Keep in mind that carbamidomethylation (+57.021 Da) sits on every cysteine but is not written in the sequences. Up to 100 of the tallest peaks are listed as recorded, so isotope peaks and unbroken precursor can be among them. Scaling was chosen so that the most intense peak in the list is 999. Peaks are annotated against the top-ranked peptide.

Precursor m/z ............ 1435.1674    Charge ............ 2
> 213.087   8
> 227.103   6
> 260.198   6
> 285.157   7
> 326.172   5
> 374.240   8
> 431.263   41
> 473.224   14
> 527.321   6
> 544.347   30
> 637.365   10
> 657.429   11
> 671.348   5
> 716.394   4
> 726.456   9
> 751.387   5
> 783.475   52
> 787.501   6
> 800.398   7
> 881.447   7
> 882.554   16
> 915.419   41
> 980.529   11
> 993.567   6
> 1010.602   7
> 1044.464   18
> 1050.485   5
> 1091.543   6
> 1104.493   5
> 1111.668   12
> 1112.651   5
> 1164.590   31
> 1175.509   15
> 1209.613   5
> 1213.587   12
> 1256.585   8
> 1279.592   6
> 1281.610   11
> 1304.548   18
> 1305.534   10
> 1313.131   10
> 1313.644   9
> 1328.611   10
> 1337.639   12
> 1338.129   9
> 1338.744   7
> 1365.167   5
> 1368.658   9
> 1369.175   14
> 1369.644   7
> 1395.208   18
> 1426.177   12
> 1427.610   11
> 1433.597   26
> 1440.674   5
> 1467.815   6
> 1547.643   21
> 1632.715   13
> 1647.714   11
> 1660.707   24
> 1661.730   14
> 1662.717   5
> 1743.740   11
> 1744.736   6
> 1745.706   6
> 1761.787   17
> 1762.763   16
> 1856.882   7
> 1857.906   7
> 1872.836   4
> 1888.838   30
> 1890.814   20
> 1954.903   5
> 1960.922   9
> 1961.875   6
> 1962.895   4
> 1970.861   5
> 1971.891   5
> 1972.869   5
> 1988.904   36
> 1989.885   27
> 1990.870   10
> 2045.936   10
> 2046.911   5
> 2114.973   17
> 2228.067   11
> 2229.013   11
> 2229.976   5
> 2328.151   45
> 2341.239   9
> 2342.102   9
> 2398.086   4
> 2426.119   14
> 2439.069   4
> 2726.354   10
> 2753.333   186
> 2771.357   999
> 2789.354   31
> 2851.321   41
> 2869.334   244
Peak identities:
mz,ion
260.198,y2
374.240,y3
431.263,y4
544.347,y5
657.429,y6
881.447,y8
980.529,y9
1209.613,y11
1954.903,y17
2426.119,y21
1213.587,y21^2+
671.348,b6
800.398,b7
915.419,b8
1044.464,b9
1175.509,b10
1304.548,b11
1547.643,b13
1660.707,b14
1761.787,b15
1988.904,b17
2045.936,b18
2439.069,b21
527.321,y5-NH3
726.456,y7-H3PO4
783.475,y8-H3PO4
882.554,y9-H3PO4
1010.602,y10-H3PO4
1091.543,y10-NH3
1111.668,y11-H3PO4
1467.815,y14-H3PO4
2328.151,y21-H3PO4
1164.590,y21-H3PO4^2+
1369.644,y24-H2O^2+
1743.740,b15-H2O
1872.836,b16-NH3
1970.861,b17-H2O
1971.891,b17-NH3
2114.973,b19-H3PO4
2228.067,b20-H3PO4
2398.086,b22-H3PO4
1256.585,b23-H3PO4^2+
1313.131,b24-H3PO4^2+
1632.715,a14
1426.177,precursor-H2O^2+
2869.334,precursor
285.157,int(QVG)
1744.736,b15-H2O M+1
Shortlist:
* ITNDAREDEMEENLTQVGS(ph)ILGNLK - firm
Elemental formula: C115H194N33O48PS
Precursor mass error: -0.3 ppm
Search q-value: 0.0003
From protein: Synaptosomal-associated protein 23 (SNAP23, O00161)
Protein positions: 143-167
Protein's organism: Homo sapiens
Order not fixed by the main ion series: I1-D4, A5-R6, E12-N13, L24-K25

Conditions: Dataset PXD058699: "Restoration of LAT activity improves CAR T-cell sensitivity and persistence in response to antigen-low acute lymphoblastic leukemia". Sample origin: Homo sapiens. Protease: trypsin. Acquired on Q Exactive HF-X. Note that fragments of known charge are reported as if singly charged.